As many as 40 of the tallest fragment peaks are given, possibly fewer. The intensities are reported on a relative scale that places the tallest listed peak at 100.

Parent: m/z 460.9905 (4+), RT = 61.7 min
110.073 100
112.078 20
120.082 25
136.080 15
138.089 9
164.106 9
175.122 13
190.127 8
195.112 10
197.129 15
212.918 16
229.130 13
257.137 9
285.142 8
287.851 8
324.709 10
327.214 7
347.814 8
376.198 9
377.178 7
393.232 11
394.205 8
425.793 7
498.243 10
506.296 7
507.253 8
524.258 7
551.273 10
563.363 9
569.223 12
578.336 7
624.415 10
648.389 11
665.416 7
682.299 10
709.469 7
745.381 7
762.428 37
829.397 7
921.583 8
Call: LSAHSDAIFHNAALFAR
Chance of being right: 90%
Formula: C83H125N25O23
Monoisotopic mass: 1839.9380 Da
Precursor mass error: -2.8 ppm
Bonds covered: 4 of 16
Source protein: Zn-dependent oligopeptidases (Cgl2301, Q8NNA3)
Residues: 98-114
Organism: Corynebacterium glutamicum
Observed mass: 1839.933 Da
Peak assignments:
110.073 imm(H)
120.082 imm(F)
175.122 y1
229.130 y2-17
376.198 y3-17
393.232 y3
648.389 y6
762.428 y7

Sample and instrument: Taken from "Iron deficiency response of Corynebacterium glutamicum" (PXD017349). Sample origin: Corynebacterium glutamicum ATCC 13032. Sample conditions: strain: ATCC 13032; genotype: wild type; material: cells; medium: glucose minimal medium; time: late exponential phase; treatment: regular iron; dose: 36 µM iron. Cleavage enzyme: trypsin. Note that the instrument was TripleTOF 6600.